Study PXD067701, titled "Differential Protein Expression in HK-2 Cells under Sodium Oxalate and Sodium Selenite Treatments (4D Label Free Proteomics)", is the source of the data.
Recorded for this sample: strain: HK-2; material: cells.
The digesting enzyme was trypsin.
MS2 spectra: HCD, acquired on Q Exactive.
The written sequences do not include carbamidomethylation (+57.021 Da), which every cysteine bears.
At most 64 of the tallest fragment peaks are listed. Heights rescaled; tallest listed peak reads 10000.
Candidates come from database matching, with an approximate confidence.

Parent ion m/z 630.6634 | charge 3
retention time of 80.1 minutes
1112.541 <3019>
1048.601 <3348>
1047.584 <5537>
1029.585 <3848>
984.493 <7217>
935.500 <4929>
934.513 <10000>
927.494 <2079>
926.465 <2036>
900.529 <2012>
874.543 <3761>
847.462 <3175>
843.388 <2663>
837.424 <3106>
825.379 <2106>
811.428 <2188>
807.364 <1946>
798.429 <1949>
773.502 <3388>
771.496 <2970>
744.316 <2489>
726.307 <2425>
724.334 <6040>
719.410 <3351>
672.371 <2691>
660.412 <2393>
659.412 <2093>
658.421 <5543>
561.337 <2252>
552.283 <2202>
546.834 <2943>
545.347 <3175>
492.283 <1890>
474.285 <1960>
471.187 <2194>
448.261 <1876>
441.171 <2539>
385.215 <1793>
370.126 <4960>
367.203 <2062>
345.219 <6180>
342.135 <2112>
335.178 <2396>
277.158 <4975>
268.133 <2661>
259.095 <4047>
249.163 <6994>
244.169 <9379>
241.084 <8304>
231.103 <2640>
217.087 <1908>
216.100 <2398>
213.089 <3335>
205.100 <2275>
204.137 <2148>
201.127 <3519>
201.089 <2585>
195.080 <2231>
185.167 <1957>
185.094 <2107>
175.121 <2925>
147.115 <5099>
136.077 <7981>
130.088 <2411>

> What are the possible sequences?
EEEAPSTVLSQNLFTPK [confident, 99%]

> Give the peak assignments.
- y1-NH3, 130.09
- y1, 147.12
- a2, 231.10
- b2-H2O, 241.08
- y2, 244.17
- b2, 259.10
- y3, 345.22
- b3-H2O, 370.13
- internal-PSTV, 385.22
- b4-H2O, 441.17
- y4-H2O, 474.29
- y4, 492.28
- y6, 719.41
- b7-H2O, 726.31
- b7, 744.32
- b8-H2O, 825.38
- b8, 843.39
- y7, 847.46
- y8, 934.51
- y9-H2O, 1029.59
- y9, 1047.58

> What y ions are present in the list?
y1, y2, y3, y4, y6, y7, y8 and y9.